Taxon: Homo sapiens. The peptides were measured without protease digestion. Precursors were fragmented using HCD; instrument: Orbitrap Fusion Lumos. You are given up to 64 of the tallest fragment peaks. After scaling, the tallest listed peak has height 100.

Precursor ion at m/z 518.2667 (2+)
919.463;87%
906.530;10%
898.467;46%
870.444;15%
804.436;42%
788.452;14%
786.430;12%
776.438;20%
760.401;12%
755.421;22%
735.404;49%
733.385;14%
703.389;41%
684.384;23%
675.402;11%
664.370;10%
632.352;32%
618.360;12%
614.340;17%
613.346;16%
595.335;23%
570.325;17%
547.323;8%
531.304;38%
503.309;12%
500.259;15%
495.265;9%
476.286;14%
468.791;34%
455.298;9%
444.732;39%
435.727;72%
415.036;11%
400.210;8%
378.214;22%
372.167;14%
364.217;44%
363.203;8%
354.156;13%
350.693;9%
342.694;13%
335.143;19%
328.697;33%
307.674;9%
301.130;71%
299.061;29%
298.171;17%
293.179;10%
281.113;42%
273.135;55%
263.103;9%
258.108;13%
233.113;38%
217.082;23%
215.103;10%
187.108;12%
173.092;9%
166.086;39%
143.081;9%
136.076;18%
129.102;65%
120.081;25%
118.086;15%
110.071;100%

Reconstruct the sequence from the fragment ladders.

The precursor at m/z 518.2667 with charge 2+ has a neutral mass of 1034.519 Da.

y ladder, read from the C-terminal end, beginning with water plus a proton (19.018):
y1 166.086: +147.068 = F
y2 281.113: +115.027 = D
y 664.370: +383.257 = unidentified residues
y 735.404: +71.034 = A
y 898.467: +163.063 = Y
End of the y ladder to MH+: 137.06 = H

The b series goes from the N-terminus, and its starting value is a proton (1.007):
b2 301.130: +300.123 = a gap consistent with H + Y, or N + W
b3 372.167: +71.037 = A
b4 500.259: +128.092 = K
b5 613.346: +113.087 = L/I
b6 684.384: +71.038 = A
b7 755.421: +71.037 = A
b8 870.444: +115.023 = D
Gap from the last b ion to MH+ - H2O: 147.07 = F

The matching peptide is HYAKIAADF; 1034.519 Da is its calculated mass. Telling L from I takes more than these masses.

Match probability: 0.99
Marked peaks:
mz,ion
110.071,imm H
120.081,imm F
136.076,imm Y
143.081,int. AA
166.086,y(1)
258.108,int. AAD
263.103,y(2)-H2O
273.135,a(2)
281.113,y(2)
298.171,b(5)-H2O²⁺
301.130,b(2)
342.694,b(6)²⁺
354.156,b(3)-H2O
363.203,int. YAK
372.167,b(3)
378.214,b(7)²⁺
435.727,b(8)²⁺
476.286,int. YAKI
500.259,b(4)
595.335,b(5)-H2O
613.346,b(5)
664.370,y(6)
684.384,b(6)
735.404,y(7)
755.421,b(7)
870.444,b(8)
898.467,y(8)